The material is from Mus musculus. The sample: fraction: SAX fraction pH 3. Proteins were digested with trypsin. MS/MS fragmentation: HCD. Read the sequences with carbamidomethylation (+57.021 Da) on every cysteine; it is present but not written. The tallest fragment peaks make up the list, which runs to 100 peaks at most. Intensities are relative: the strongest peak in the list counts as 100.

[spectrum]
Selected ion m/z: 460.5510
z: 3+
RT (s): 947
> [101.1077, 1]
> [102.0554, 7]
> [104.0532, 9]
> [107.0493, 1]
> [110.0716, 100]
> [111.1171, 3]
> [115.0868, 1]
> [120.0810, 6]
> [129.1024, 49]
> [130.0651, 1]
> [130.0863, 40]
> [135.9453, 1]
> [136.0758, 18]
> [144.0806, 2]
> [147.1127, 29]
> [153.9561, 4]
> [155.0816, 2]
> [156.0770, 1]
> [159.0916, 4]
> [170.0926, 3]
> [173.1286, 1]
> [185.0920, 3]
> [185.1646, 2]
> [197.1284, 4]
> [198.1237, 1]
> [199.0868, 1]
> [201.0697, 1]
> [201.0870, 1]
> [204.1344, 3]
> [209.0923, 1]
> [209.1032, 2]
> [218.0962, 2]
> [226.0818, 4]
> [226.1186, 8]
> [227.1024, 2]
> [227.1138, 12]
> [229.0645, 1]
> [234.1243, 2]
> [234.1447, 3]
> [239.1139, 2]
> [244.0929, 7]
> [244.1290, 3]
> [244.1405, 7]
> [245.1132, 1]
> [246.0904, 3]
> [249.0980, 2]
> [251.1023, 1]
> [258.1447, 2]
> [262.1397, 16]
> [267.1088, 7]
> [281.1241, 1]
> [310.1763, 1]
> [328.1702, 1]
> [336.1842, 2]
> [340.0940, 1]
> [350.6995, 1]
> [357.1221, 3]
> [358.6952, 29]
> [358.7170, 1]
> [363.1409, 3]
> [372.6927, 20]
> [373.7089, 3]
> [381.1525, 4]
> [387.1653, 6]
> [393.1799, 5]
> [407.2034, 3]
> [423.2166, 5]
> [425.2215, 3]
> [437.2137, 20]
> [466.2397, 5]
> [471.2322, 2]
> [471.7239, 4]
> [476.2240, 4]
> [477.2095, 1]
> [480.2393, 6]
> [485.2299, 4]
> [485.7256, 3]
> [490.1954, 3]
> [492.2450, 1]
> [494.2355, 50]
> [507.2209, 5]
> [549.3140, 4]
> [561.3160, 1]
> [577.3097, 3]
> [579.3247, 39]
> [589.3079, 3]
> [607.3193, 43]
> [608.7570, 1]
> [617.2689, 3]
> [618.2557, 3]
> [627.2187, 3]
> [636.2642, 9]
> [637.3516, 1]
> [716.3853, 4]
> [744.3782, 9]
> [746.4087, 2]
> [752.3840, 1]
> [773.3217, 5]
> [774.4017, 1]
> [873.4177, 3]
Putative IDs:
1) SRYSLHENMDK | 0.99
Molecular formula: C57H90N18O20S | Error: +0.9 ppm | Bonds covered: 9 of 10
Identified fragments: 110.0716 = immonium H; 494.2355 = b4; 129.1024 = y1-H2O; 607.3193 = b5; 130.0863 = y1-NH3; 579.3247 = a5; 147.1127 = y1; 372.6927 = b6²⁺; 437.2137 = b7²⁺; 136.0758 = immonium Y; 262.1397 = y2; 227.1138 = b2-NH3; 636.2642 = y5; 744.3782 = b6; 104.0532 = immonium M; 244.1405 = b2; 102.0554 = immonium E; 267.1088 = internal-HE; 244.0929 = internal-EN; 387.1653 = y6²⁺; 466.2397 = a4; 507.2209 = y4; 773.3217 = y6; 393.1799 = y3; 381.1525 = internal-HEN; 226.0818 = internal-EN-H2O; 716.3853 = a6; 476.2240 = b4-H2O; 485.2299 = b8-H2O²⁺; 246.0904 = internal-NM; 618.2557 = y5-H2O; 407.2034 = b3; 485.7256 = b8-NH3²⁺; 873.4177 = b7; 363.1409 = internal-HEN-H2O; 617.2689 = b10²⁺; 490.1954 = y4-NH3; 244.1290 = y2-H2O; 589.3079 = b5-H2O; 218.0962 = internal-NM-CO; 249.0980 = internal-HE-H2O; 239.1139 = internal-HE-CO; 101.1077 = immonium K; 477.2095 = b4-NH3; 251.1023 = internal-YS; 245.1132 = y2-NH3; 608.7570 = b10-NH3²⁺